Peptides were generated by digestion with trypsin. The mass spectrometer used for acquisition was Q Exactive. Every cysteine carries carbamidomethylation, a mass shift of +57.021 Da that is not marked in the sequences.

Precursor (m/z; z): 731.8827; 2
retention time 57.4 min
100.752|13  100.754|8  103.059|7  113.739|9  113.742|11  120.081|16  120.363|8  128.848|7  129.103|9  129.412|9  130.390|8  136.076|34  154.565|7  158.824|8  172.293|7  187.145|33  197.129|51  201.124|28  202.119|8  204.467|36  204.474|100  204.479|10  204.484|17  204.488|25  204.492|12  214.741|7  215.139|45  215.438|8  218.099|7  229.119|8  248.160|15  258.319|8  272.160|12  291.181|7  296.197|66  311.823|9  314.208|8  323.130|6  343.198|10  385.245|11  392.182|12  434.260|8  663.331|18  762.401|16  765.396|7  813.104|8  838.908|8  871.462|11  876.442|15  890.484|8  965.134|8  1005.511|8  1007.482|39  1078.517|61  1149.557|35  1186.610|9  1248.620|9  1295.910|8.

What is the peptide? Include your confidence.
LTVAAMNVNDSVTK
Confidence in the match: 0.99

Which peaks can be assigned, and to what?
- 129.103: y1-H2O+
- 187.145: a2+
- 197.129: b2-H2O+
- 201.124: internal-TV
- 215.139: b2+
- 248.160: y2+
- 272.160: internal-TVA
- 296.197: b3-H2O+
- 314.208: b3+
- 343.198: internal-TVAA
- 385.245: b4+
- 434.260: y4+
- 663.331: y6+
- 762.401: y7+
- 876.442: y8+
- 1007.482: y9+
- 1078.517: y10+
- 1149.557: y11+
- 1248.620: y12+